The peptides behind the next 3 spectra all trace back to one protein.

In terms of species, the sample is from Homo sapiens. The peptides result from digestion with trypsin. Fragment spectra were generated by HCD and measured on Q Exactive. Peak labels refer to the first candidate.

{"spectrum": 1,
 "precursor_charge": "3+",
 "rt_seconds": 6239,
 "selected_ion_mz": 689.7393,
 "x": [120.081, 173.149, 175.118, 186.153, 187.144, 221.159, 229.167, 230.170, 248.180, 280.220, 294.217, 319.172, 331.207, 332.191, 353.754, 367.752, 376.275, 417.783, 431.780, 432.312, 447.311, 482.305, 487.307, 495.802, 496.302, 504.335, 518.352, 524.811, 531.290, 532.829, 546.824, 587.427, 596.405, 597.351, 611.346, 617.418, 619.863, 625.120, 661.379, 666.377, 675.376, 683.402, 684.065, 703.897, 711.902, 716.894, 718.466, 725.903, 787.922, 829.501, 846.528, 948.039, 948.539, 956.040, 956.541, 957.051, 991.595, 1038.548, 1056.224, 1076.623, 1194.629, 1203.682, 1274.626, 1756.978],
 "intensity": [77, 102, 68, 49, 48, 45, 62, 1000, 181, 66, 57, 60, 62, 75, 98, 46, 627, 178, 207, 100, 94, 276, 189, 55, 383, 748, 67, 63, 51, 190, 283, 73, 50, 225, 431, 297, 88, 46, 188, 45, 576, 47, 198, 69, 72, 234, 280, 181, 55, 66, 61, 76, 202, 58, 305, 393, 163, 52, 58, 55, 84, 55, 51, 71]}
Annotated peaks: 376.275: y1, 504.335: y2, 617.418: y3, 718.466: y4, 846.528: y5, 1076.623: y7, 587.427: b1, 294.217: b1(2+), 367.752: b2(2+), 431.780: b3(2+), 991.595: b4, 496.302: b4(2+), 546.824: b5(2+), 611.346: b6(2+), 675.376: b7(2+), 725.903: b8(2+), 487.307: y2-17, 829.501: y5-17, 1203.682: b6-18, 666.377: b7-18(2+), 716.894: b8-18(2+), 684.065: parent-17(3+), 120.081: imm F, 230.170: intact tag
First choice: [TMT6plex]-K[TMT6plex]FQETEQTIQK[TMT6plex] 0.99

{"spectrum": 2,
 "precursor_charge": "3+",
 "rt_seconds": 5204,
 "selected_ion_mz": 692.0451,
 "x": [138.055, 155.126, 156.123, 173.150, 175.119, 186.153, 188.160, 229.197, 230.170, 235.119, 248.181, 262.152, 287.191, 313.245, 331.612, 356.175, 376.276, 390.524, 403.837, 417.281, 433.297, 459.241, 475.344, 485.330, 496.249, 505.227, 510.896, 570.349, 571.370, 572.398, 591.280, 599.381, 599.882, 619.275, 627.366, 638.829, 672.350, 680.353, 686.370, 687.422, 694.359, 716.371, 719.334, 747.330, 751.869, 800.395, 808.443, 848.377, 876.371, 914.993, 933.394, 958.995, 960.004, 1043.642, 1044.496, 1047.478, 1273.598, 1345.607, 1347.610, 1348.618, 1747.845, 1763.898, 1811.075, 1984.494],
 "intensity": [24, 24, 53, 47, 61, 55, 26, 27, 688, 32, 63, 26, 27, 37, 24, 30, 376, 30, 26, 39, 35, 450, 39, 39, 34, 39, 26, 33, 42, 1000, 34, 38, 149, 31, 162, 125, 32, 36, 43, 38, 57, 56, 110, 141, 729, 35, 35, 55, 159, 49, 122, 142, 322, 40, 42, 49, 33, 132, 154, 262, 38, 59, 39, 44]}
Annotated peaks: 376.276: y1, 475.344: y2, 572.398: y3, 687.422: y4, 571.370: y6(2+), 599.882: y7(2+), 808.443: y10(2+), 287.191: b1, 459.241: b3, 619.275: b4, 747.330: b5, 876.371: b6, 933.394: b7, 694.359: b9(2+), 751.869: b10(2+), 800.395: b11(2+), 591.280: a4, 719.334: a5, 848.377: a6, 686.370: parent-17(3+), 570.349: int PK[TMT6plex]D, 627.366: int GPK[TMT6plex]D, 230.170: intact tag
First choice: [TMT6plex]-GGDC[Carbamidomethyl]QEGPK[TMT6plex]DPVK[TMT6plex] 0.99

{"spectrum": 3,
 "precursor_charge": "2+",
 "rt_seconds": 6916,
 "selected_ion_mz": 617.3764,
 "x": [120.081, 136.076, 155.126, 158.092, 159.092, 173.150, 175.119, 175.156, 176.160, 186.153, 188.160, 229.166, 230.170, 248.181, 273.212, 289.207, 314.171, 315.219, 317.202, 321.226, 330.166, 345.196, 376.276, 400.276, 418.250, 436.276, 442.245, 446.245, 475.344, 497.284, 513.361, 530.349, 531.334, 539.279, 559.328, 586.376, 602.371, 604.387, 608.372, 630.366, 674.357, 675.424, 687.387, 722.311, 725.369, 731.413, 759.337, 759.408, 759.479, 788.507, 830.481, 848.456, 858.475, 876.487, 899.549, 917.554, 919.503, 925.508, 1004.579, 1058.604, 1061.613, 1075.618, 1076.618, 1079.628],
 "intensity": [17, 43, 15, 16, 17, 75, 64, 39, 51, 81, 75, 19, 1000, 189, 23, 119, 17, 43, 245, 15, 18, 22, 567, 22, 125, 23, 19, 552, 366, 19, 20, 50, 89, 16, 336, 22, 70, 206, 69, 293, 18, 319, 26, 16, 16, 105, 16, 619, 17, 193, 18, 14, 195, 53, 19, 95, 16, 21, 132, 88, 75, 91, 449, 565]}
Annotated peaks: 376.276: y1, 475.344: y2, 604.387: y3, 675.424: y4, 788.507: y5, 917.554: y6, 317.202: b1, 446.245: b2, 559.328: b3, 630.366: b4, 759.408: b5, 858.475: b6, 586.376: y3-18, 289.207: a1, 418.250: a2, 531.334: a3, 602.371: a4, 731.413: a5, 830.481: a6, 608.372: parent-18(2+), 314.171: int ELA, 230.170: intact tag
First choice: [TMT6plex]-SELAEVK[TMT6plex] 0.99

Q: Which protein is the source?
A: EMILIN-2 (EMILIN2, Q9BXX0).

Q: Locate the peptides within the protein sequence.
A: GGDCQEGPKDPVK (115-127), SELAEVK (264-270), KFQETEQTIQK (593-603).

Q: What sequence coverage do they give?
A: A total of 31 of 1053 residues (3%).